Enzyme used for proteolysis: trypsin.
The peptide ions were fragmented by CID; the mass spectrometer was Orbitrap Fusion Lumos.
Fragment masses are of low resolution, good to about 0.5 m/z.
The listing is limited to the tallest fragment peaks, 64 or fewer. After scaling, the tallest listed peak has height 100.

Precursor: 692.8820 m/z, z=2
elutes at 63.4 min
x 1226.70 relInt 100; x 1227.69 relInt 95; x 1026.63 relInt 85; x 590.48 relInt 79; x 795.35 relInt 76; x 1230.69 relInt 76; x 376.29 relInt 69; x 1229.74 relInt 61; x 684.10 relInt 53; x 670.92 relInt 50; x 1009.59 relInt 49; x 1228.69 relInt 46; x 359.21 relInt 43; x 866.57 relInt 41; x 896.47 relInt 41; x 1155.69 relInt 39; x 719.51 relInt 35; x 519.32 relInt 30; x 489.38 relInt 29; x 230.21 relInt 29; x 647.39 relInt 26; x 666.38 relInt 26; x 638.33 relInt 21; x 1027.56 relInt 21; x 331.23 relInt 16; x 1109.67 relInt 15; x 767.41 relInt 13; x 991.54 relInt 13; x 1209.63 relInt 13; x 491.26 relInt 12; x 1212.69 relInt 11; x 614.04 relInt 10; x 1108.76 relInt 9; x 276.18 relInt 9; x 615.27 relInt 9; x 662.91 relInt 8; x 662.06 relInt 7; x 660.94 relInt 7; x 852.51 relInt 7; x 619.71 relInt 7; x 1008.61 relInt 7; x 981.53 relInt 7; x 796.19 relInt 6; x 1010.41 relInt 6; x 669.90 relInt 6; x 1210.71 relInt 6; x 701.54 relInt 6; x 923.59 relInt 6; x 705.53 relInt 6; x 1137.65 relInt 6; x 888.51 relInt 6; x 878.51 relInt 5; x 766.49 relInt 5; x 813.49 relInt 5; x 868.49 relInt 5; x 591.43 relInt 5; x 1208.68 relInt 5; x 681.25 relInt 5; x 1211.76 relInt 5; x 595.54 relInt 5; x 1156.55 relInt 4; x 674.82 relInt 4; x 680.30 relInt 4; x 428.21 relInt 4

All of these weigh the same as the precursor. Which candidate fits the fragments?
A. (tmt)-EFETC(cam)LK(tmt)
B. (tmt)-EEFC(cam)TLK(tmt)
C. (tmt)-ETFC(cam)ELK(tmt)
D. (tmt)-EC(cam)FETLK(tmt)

It is D, (tmt)-EC(cam)FETLK(tmt).

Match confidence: 0.99
Peak assignments: 331.23 -> a1; 359.21 -> b1; 376.29 -> y1; 489.38 -> y2; 491.26 -> a2; 519.32 -> b2; 590.48 -> y3; 591.43 -> y3 isotope; 638.33 -> a3; 666.38 -> b3; 684.10 -> prec-H2O²⁺; 701.54 -> y4-H2O; 719.51 -> y4; 767.41 -> a4; 795.35 -> b4; 796.19 -> b4 isotope; 866.57 -> y5; 868.49 -> a5; 878.51 -> b5-H2O; 896.47 -> b5; 981.53 -> a6; 991.54 -> b6-H2O; 1008.61 -> y6-H2O; 1009.59 -> b6; 1010.41 -> b6 isotope; 1026.63 -> y6; 1027.56 -> y6 isotope